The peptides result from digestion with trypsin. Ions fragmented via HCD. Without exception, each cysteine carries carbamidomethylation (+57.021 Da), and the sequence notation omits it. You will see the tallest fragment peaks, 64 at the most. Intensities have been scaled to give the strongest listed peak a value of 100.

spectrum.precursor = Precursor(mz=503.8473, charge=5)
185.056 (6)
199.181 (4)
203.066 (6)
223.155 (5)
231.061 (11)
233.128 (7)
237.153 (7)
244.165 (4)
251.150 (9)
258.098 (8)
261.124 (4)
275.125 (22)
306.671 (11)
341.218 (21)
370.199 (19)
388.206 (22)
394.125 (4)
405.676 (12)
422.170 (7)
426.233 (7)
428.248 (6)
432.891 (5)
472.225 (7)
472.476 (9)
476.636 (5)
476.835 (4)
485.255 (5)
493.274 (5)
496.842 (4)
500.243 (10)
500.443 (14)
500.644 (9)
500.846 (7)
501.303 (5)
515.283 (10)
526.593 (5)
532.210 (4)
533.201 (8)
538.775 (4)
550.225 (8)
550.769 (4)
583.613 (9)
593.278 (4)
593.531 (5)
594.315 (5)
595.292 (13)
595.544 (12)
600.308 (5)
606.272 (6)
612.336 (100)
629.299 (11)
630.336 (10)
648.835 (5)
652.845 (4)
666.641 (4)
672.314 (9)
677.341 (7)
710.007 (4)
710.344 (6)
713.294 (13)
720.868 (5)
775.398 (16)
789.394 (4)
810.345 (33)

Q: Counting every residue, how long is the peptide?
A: 20 residues in total.

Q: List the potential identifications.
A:
- HHLIEHMRLHSGEKPYQCDK (prob. 99%)

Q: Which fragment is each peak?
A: {"internal PY-CO": 233.128, "b4++": 251.150, "internal PY": 261.124, "b2": 275.125, "b3-H2O": 370.199, "b3": 388.206, "y6++": 405.676, "y3": 422.170, "internal HLIE": 493.274, "precursor-H2O^5": 500.243, "precursor-NH3^5": 500.443, "precursor-NH3^5 isotope": 500.644, "precursor-NH3^5 2nd isotope": 500.846, "b13+++": 526.593, "y4-NH3": 533.201, "y4": 550.225, "y14+++": 583.613, "y10++": 606.272, "y15+++": 629.299, "b5": 630.336, "b10++": 652.845, "y16+++": 672.314, "y17+++": 710.007, "y17+++ isotope": 710.344, "y5": 713.294, "b13++": 789.394, "y6": 810.345}

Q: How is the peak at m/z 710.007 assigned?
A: m/z 710.007 is due to y17+++, that is, the last 17 residues (IEHMRLHSGEKPYQCDK), charge 3+.

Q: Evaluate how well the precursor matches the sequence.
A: theoretical_mz=503.8474; error=-0.3 ppm.

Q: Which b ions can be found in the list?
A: b2, b3, b4, b5, b10 and b13.